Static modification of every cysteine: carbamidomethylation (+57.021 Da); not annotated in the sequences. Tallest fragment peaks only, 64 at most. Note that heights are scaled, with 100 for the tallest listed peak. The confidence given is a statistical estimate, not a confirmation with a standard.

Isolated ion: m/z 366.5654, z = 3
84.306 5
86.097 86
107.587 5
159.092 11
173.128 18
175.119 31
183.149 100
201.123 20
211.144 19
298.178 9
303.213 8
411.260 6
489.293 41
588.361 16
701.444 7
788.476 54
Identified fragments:
- 175.119: y1+ +R
- 303.213: y2+ +K
- 489.293: y3+ +W
- 588.361: y4+ +V
- 701.444: y5+ +L
- 788.476: y6+ +S
- 173.128: internal IS-CO
- 183.149: internal PI-CO
- 201.123: internal IS
- 211.144: internal PI
- 298.178: internal PIS
- 411.260: internal PISL
- 86.097: immonium L/I
- 159.092: immonium W
Likeliest peptide: VPISLVWKR - 99%
Mods: none; Error: -1.2 ppm; Observed mass: 1096.674 Da

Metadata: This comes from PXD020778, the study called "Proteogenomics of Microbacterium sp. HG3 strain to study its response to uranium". Biological source: Microbacterium sp. The peptides come from proteins digested with trypsin. What were the spectra measured on? Q Exactive HF.